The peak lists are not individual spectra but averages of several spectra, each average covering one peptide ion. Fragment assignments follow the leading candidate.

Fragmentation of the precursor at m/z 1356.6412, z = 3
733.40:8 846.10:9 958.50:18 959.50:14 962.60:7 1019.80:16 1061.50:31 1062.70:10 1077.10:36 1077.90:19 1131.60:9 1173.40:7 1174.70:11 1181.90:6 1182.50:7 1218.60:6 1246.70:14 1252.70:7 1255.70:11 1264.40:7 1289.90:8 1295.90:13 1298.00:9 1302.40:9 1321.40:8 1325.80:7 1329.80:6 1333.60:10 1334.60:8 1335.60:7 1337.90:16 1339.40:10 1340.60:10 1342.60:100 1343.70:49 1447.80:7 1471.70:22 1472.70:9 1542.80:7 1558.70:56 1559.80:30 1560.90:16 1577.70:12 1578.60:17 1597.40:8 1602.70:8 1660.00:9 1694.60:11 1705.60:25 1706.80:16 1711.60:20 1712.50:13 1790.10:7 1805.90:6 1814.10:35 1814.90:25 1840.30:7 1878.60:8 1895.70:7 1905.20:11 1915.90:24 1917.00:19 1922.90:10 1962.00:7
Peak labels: 1342.60: y13, 1558.70: y15, 1343.70: y13 iso1, 1077.10: b20^2, 1814.10: y34^2, 1061.50: y10, 1559.80: y15 iso1, 1915.90: y18, 1471.70: y14, 1711.60: b32^2, 1917.00: y18 iso1, 958.50: y18^2, 1019.80: b19^2, 1577.70: b15, 1174.70: y11, 1905.20: b36^2, 1255.70: b23^2, 1333.60: b13, 1062.70: y10 iso1, 1472.70: y14 iso1, 1602.70: b30-18^2, 1334.60: b13 iso1, 1289.90: b24-18^2, 1447.80: b27^2, 1895.70: b36-18^2, 1218.60: b12, 1181.90: b22^2
Peptide matches: {"SPEKPPPSAAQQDEDDDDDDPLFSEPALSQISSSVLLK": "highly likely"}
Modifications: none
Chemical formula: C174H271N43O69
Bond coverage: 14 of 37
Order taken from the database: S1-K4, P5-Q12, E14-D15, P21-L22, P26-A27, S29-S32, S33-L36, L37-K38

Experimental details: Sample organism: Rattus norvegicus. Fragmentation used: CID. Fragment masses are of low resolution, good to about 0.5 m/z.